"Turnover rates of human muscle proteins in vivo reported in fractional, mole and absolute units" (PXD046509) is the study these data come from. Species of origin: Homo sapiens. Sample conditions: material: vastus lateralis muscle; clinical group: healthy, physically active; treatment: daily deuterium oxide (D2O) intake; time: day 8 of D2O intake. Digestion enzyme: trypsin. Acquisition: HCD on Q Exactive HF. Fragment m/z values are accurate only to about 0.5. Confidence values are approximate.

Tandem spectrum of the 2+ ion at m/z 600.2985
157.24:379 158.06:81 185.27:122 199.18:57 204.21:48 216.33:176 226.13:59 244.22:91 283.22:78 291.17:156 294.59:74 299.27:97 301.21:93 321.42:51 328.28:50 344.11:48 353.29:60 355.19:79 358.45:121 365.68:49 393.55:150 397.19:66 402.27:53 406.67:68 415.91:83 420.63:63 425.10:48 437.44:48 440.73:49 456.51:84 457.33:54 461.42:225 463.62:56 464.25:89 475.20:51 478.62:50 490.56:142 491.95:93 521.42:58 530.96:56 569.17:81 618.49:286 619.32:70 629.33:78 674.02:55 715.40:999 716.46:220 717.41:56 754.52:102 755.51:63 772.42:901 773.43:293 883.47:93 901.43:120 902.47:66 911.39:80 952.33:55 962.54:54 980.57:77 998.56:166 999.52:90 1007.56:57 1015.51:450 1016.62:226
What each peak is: 204.21 -> y2 +GK | 291.17 -> y3 +S | 521.42 -> y5 +TE | 618.49 -> y6 +P | 715.40 -> y7 +P | 358.45 -> y7^2 | 772.42 -> y8 +G | 901.43 -> y9 +E | 1015.51 -> y10 +N | 185.27 -> b2 +AI | 299.27 -> b3 +N | 402.27 -> y4-H2O | 883.47 -> y9-H2O | 998.56 -> y10-NH3 | 157.24 -> a2 | 619.32 -> y6 iso1 | 716.46 -> y7 iso1 | 773.43 -> y8 iso1 | 902.47 -> y9 iso1 | 999.52 -> y10-NH3 iso1 | 1016.62 -> y10 iso1
Sequences that fit:
1) AINEGPPTESGK (confidence 0.99)
Formula: C50H82N14O20; Calculated mass: 1198.5830 Da; Error: -0.4 ppm; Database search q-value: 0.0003; Protein: Smoothelin-like protein 1 (SMTNL1, A8MU46); Organism: Homo sapiens; Neutral mass: 1198.582 Da